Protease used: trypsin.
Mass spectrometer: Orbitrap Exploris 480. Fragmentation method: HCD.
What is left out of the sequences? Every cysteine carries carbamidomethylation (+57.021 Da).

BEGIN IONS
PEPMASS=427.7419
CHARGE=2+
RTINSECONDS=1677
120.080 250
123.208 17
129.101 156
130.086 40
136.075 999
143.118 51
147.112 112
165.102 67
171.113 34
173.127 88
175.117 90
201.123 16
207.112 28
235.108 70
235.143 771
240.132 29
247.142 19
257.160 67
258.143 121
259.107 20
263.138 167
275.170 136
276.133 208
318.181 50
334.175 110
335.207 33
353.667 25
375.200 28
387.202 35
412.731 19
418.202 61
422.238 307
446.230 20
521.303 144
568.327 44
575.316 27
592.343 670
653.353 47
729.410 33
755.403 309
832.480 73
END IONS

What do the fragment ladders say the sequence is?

A neutral mass of 853.469 Da follows from the precursor at m/z 427.7419 with charge 2+.

y ions, from the C-terminus, starting at water plus a proton (19.018):
y1 147.112: +128.094 = K
y2 275.170: +128.058 = Q
y3 422.238: +147.068 = F
y4 521.303: +99.065 = V
y5 592.343: +71.040 = A
y6 755.403: +163.060 = Y
Delta mass, final y ion to intact peptide (MH+): 99.07 = V

b ions in order from the N-terminus, measured from a proton (1.007):
b2 263.138: +262.131 = a gap consistent with V + Y
b3 334.175: +71.037 = A

The spectrum matches VYAVFQK, whose calculated mass is 853.470 Da.

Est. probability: 99%
Peak labels: 147.112 (y1); 275.170 (y2); 422.238 (y3); 521.303 (y4); 592.343 (y5); 755.403 (y6); 263.138 (b2); 334.175 (b3); 129.101 (y1-H2O); 130.086 (y1-NH3); 257.160 (y2-H2O); 258.143 (y2-NH3); 575.316 (y5-NH3); 235.143 (a2); 143.118 (int. AV-CO); 171.113 (int. AV); 207.112 (int. YA-CO); 235.108 (int. YA); 247.142 (int. VF); 276.133 (int. FQ); 318.181 (int. AVF); 375.200 (int. VFQ); 120.080 (Imm-F); 136.075 (Imm-Y)